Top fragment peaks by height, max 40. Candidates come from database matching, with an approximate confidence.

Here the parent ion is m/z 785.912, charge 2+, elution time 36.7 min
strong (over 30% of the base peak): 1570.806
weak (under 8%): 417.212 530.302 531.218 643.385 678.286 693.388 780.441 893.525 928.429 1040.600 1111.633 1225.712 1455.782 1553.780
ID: DAC(+57.02)LAFLHILNQR, high
Modifications: carbamidomethylation on C3 | Formula: C69H111N21O19S | Calculated monoisotopic mass: 1569.8086 Da | Matched intensity: 95% | Bonds covered: 8 of 12 | Protein match: Endocytosis protein 3 (PDIGIT_LOCUS7117, A0A9W4UGW1) | Protein positions: 195-207 | Organism: Periconia digitata | Order taken from the database: A2-L4, N11-R13
Assigned peaks:
417.21  y3
530.30  y4
643.39  y5
780.44  y6
893.53  y7
1040.60  y8
1111.63  y9
1455.78  y12
531.22  b5
678.29  b6
928.43  b8
1570.81  precursor

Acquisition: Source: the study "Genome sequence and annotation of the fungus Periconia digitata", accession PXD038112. Species of origin: Periconia digitata. Sample conditions: strain: Y3 (CNCM I-4278); material: mycelium. Enzyme: trypsin. Acquisition was done on timsTOF Pro.